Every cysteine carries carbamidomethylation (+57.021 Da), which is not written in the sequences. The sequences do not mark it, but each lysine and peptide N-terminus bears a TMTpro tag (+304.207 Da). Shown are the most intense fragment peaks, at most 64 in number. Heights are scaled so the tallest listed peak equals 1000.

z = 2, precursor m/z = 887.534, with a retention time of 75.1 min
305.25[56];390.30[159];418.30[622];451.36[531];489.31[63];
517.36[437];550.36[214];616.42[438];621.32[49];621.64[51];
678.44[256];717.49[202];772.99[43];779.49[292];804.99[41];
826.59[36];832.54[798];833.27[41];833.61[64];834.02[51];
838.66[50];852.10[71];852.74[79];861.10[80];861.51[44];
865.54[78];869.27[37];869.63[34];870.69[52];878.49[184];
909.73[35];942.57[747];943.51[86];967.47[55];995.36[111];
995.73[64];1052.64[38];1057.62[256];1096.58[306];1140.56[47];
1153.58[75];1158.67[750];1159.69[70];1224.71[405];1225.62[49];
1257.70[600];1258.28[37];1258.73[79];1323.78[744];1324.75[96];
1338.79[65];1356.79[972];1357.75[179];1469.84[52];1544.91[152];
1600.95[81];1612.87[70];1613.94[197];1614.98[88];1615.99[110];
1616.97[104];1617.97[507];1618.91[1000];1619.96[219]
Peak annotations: a(1) at 390.30, b(1) at 418.30, y(1) at 451.36, a(2) at 489.31, b(2) at 517.36, y(2) at 550.36, b(3) at 616.42, y(3) at 621.32, y(4) at 678.44, b(4) at 717.49, y(5) at 779.49, b(5) at 832.54, precursor-H2O 2+ at 878.49, y(6) at 942.57, y(6) M+1 at 943.51, b(6) at 995.73, y(7) at 1057.62, b(7) at 1096.58, y(8)-H2O at 1140.56, b(8) at 1153.58, y(8) at 1158.67, y(8) M+1 at 1159.69, b(9) at 1224.71, b(9) M+1 at 1225.62, y(9) at 1257.70, b(10) at 1323.78, b(10) M+1 at 1324.75, y(10)-H2O at 1338.79, y(10) at 1356.79, y(10) M+1 at 1357.75
Match: IVVTDYTGAVK (99%)
Calculated monoisotopic mass: 1773.0533 Da
Matched intensity: 72%
Bonds covered: 10 of 10
Organism: Streptomyces formicae
Order not shown by the fragments: none

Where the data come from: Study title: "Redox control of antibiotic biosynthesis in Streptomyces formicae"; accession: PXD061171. Sample from Streptomyces formicae. Conditions of this sample: material: whole-cell biomass; medium: SFM agar; time: 5 days growth. Enzyme used for proteolysis: trypsin. Instrument used: Orbitrap Eclipse. Fragmentation used: CID. MS2 resolution: low (0.5 m/z tolerance).